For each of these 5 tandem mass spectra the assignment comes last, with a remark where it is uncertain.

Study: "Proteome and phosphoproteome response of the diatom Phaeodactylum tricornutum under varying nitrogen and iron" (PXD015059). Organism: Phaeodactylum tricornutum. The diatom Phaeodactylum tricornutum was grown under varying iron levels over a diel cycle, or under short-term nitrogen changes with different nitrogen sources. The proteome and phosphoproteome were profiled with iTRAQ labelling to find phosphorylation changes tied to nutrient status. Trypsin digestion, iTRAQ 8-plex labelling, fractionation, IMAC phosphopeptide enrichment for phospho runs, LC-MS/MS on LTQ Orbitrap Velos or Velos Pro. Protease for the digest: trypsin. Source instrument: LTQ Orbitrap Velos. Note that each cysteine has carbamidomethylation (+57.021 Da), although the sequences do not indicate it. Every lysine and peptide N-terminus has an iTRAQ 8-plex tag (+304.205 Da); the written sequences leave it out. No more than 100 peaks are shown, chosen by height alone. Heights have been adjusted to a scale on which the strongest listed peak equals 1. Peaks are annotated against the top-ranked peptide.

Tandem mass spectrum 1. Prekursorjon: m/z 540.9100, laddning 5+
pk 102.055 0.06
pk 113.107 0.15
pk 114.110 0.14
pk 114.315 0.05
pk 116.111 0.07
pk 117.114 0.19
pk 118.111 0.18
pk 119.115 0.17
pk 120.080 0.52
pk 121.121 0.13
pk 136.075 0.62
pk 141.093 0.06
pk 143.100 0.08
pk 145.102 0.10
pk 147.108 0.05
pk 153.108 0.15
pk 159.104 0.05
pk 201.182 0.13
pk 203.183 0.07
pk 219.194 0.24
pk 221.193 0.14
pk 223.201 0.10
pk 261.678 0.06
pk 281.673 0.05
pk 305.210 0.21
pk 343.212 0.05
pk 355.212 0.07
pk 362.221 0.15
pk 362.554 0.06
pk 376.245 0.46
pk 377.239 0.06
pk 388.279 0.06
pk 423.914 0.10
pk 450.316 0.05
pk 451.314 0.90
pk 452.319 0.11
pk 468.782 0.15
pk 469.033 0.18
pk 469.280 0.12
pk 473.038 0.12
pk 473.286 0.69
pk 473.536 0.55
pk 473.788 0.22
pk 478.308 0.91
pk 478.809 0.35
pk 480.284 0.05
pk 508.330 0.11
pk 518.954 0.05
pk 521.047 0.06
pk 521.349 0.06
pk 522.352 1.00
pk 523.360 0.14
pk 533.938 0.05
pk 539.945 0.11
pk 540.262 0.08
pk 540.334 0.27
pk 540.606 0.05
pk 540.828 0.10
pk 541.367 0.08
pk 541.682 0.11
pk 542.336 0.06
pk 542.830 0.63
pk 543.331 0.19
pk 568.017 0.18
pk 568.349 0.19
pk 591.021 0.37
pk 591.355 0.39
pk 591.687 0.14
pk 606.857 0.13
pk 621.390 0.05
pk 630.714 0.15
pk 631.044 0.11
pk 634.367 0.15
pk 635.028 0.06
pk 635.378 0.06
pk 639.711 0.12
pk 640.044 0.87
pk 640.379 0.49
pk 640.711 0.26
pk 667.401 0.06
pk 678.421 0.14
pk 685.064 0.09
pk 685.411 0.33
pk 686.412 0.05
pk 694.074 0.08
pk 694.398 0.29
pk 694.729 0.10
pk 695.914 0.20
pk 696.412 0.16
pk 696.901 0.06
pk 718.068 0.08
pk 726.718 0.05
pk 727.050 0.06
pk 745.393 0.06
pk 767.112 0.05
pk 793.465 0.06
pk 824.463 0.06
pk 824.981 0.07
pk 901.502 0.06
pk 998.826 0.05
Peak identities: imm E = 102.06 | tag reporter = 113.11 | tag reporter = 114.11 | tag reporter = 116.11 | tag reporter = 117.11 | tag reporter = 118.11 | tag reporter = 119.12 | tag reporter = 121.12 | imm Y = 136.08 | y2++ = 261.68 | intact tag = 305.21 | y3++ = 343.21 | b1 = 376.25 | y1 = 451.31 | y1 isotope = 452.32 | b3++ = 478.31 | b3++ isotope = 478.81 | y2 = 522.35 | y2 isotope = 523.36 | b4++ = 542.83 | b4++ isotope = 543.33 | b7+++ = 568.02 | b7+++ isotope = 568.35 | b5++ = 606.86 | b6++ = 635.38 | y6-H3PO4++ = 667.40 | y3 = 685.41 | y3 isotope = 686.41 | y7-H3PO4++ = 695.91 | y7-H3PO4++ isotope = 696.41 | y9-H3PO4++ = 824.46 | y5-H3PO4 = 901.50
Putative peptide: AFKEQGKS(ph)FYAK
Certainty: 0.99
Modified residues: phosphorylation on S8
Elemental formula: C94[13C]28H195N28[15N]4O33P
Mass error: +0.5 ppm
Backbone bonds with an ion: 9 of 11
Precursor neutral mass: 2699.514 Da

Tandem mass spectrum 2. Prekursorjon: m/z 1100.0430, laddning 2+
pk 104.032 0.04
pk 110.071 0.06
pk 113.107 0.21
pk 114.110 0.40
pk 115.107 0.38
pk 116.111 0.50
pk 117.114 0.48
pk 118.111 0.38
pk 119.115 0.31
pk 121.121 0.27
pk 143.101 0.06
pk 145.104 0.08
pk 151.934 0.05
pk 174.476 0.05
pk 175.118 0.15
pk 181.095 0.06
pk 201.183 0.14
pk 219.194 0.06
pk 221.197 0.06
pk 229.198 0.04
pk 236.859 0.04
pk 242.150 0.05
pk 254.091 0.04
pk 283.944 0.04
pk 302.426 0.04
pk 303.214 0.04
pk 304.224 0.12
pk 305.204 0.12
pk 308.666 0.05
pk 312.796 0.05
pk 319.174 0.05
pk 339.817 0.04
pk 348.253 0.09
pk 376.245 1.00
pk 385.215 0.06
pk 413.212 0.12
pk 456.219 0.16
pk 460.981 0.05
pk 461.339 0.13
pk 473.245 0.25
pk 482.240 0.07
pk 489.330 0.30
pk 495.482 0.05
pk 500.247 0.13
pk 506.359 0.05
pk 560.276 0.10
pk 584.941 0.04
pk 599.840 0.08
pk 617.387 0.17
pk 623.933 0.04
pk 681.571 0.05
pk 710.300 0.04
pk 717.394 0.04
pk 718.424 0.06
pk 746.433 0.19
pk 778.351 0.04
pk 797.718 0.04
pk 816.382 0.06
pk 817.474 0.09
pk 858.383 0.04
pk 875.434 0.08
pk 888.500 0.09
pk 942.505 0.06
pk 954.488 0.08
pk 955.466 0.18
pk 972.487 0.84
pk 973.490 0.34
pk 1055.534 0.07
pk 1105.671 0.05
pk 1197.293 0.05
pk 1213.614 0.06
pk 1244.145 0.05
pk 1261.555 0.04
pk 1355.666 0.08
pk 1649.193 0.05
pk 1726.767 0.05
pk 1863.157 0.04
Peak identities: tag reporter = 113.11 | tag reporter = 114.11 | tag reporter = 115.11 | tag reporter = 116.11 | tag reporter = 117.11 | tag reporter = 118.11 | tag reporter = 119.12 | tag reporter = 121.12 | y1 = 175.12 | internal IQ = 242.15 | y3 = 319.17 | a1 = 348.25 | b1 = 376.25 | y5-NH3 = 456.22 | a2 = 461.34 | y5 = 473.25 | b2 = 489.33 | internal PPAFS = 500.25 | y6 = 560.28 | b3 = 617.39 | b4 = 746.43 | b5 = 817.47 | y9 = 875.43 | b6 = 888.50 | y10-H2O = 954.49 | y10-NH3 = 955.47 | y10 = 972.49 | y10 isotope = 973.49 | y11-H3PO4 = 1055.53 | y15-H3PO4 = 1355.67
Putative peptide: AIQEAASAT(ph)PPAFSPGGSR
Certainty: 0.75
Alternatives: AIQEAAS(ph)ATPPAFSPGGSR 0.25
Precursor neutral mass: 2198.071 Da

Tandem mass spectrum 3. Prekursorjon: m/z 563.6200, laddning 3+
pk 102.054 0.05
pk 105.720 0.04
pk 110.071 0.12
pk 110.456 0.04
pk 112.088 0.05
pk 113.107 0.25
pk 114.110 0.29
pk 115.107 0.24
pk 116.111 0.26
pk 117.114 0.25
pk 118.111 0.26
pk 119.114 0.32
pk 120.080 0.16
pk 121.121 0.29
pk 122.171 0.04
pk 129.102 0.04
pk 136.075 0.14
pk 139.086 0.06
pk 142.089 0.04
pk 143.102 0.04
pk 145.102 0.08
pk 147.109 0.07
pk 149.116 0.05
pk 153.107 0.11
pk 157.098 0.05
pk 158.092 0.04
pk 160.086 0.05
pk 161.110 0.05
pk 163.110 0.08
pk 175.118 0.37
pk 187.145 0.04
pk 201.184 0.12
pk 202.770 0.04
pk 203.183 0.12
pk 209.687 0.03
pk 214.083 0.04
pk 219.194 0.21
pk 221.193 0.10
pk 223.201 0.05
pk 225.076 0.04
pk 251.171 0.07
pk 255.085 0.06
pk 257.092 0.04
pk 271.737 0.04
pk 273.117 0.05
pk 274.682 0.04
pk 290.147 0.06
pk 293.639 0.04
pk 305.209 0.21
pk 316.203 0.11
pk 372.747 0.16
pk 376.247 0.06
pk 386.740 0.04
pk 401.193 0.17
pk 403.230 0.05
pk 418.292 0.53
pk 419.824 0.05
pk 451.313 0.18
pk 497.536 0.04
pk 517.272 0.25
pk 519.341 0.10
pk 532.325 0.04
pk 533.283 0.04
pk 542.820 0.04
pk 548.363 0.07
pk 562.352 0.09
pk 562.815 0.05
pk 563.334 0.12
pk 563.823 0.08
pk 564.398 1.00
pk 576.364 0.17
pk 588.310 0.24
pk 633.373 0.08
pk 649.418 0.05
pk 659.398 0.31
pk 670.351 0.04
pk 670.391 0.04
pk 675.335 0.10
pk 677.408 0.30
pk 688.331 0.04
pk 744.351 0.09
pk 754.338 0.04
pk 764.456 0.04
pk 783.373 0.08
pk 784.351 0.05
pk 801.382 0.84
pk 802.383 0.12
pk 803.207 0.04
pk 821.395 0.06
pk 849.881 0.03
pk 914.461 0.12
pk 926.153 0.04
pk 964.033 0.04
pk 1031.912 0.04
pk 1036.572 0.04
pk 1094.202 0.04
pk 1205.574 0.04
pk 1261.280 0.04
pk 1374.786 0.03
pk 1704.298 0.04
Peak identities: imm R-NH3 = 112.09 | tag reporter = 113.11 | tag reporter = 114.11 | tag reporter = 115.11 | tag reporter = 116.11 | tag reporter = 117.11 | tag reporter = 118.11 | tag reporter = 119.11 | tag reporter = 121.12 | y1-NH3 = 158.09 | y1 = 175.12 | y2-NH3 = 273.12 | y2 = 290.15 | intact tag = 305.21 | y8-H3PO4++ = 401.19 | y3 = 403.23 | b1 = 418.29 | y4 = 517.27 | b2 = 519.34 | a3 = 548.36 | b3 = 576.36 | y5 = 588.31 | a4 = 649.42 | b4-H2O = 659.40 | y6 = 675.34 | b4 = 677.41 | y7-H3PO4 = 744.35 | y8-H3PO4 = 801.38 | y8-H3PO4 isotope = 802.38 | y9-H3PO4 = 914.46
Putative peptide: LTGTLGS(ph)SANLDR
Certainty: 0.98
Modified residues: phosphorylation on S7
Elemental formula: C60[13C]7H118N20[15N]O27P
Mass error: -4.0 ppm
Backbone bonds with an ion: 10 of 12
Precursor neutral mass: 1687.838 Da

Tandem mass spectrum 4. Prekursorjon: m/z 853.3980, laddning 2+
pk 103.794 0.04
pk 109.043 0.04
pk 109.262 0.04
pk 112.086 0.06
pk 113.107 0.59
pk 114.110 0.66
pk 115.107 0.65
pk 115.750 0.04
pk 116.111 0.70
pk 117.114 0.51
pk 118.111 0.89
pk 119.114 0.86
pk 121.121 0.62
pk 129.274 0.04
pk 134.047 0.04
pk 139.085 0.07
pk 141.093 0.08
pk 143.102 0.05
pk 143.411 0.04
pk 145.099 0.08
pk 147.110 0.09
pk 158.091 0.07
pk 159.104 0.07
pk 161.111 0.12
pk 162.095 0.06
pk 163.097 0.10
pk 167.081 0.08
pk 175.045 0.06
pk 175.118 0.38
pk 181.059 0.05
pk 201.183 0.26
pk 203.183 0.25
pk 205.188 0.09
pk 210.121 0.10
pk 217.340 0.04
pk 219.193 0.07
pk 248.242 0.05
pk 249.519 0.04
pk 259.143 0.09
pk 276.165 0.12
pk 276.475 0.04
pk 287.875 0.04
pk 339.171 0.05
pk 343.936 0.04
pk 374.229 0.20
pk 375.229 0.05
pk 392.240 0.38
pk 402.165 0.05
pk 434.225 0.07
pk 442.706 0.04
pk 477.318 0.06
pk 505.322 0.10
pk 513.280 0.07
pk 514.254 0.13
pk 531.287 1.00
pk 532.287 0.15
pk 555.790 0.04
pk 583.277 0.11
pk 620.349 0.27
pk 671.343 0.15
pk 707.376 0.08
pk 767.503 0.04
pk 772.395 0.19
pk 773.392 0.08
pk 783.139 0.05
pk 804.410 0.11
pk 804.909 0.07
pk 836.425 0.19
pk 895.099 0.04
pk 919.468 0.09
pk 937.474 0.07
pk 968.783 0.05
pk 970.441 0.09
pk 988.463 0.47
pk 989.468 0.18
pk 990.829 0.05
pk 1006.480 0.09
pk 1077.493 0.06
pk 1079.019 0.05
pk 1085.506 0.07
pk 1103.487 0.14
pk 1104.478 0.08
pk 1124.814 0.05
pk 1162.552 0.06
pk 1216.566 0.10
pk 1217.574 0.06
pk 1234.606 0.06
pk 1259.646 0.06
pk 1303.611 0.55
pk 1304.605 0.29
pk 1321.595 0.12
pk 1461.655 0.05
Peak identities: imm R-NH3 = 112.09 | tag reporter = 113.11 | tag reporter = 114.11 | tag reporter = 115.11 | tag reporter = 116.11 | tag reporter = 117.11 | tag reporter = 118.11 | tag reporter = 119.11 | tag reporter = 121.12 | y1-NH3 = 158.09 | y1 = 175.12 | y2-NH3 = 259.14 | y2 = 276.17 | b1 = 392.24 | y4 = 434.23 | b2 = 505.32 | y5-H2O = 513.28 | y5-NH3 = 514.25 | y5 = 531.29 | y5 isotope = 532.29 | b3 = 620.35 | y7-H3PO4 = 671.34 | b4 = 707.38 | y8-H3PO4 = 772.40 | y8-H3PO4 isotope = 773.39 | prec-H3PO4++ = 804.41 | prec-H3PO4++ isotope = 804.91 | b5 = 836.43 | b6-H2O = 919.47 | b6 = 937.47 | y10-H3PO4 = 988.46 | y10-H3PO4 isotope = 989.47 | y11-H3PO4 = 1103.49 | y12-H3PO4 = 1216.57 | y12-H3PO4 isotope = 1217.57
Putative peptide: SIDSETAS(ph)PGTTR
Certainty: 0.99
Modified residues: phosphorylation on S8
Elemental formula: C59[13C]7H113N19[15N]O30P
Mass error: -3.5 ppm
Backbone bonds with an ion: 10 of 12
Precursor neutral mass: 1704.781 Da

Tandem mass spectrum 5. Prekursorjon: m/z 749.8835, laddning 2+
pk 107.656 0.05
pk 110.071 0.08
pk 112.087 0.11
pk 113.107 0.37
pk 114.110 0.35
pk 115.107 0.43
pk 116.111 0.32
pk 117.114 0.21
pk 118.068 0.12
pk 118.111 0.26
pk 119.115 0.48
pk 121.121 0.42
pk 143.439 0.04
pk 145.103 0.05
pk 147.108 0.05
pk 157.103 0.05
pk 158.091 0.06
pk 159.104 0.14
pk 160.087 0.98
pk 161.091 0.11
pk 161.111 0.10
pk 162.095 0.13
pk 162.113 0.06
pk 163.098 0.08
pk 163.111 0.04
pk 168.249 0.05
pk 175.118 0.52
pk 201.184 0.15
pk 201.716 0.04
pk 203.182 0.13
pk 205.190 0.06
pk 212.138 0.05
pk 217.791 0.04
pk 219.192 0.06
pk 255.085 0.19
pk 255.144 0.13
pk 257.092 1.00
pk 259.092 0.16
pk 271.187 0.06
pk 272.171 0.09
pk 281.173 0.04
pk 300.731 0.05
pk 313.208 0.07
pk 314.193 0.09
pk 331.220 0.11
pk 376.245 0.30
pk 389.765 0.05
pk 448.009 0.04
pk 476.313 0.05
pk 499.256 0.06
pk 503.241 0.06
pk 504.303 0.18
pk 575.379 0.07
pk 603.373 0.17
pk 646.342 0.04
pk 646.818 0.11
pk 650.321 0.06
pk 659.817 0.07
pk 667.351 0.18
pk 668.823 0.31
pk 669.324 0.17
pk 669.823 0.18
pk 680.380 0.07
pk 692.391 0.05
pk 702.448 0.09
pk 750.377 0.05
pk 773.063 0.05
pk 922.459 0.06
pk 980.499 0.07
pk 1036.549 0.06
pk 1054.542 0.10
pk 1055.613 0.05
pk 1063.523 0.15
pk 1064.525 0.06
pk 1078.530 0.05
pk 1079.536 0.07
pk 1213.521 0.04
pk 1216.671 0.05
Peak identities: imm R-NH3 = 112.09 | tag reporter = 113.11 | tag reporter = 114.11 | tag reporter = 115.11 | tag reporter = 116.11 | tag reporter = 117.11 | tag reporter = 118.11 | tag reporter = 119.12 | tag reporter = 121.12 | y1-NH3 = 158.09 | y1 = 175.12 | y2-H2O = 313.21 | y2-NH3 = 314.19 | y2 = 331.22 | b1 = 376.25 | a2 = 476.31 | b2 = 504.30 | a3 = 575.38 | b3 = 603.37 | b4 = 702.45
Putative peptide: AQVVSS(ph)PDRR
Certainty: 0.65
Alternatives: AQVVS(ph)SPDRR 0.35
Precursor neutral mass: 1497.752 Da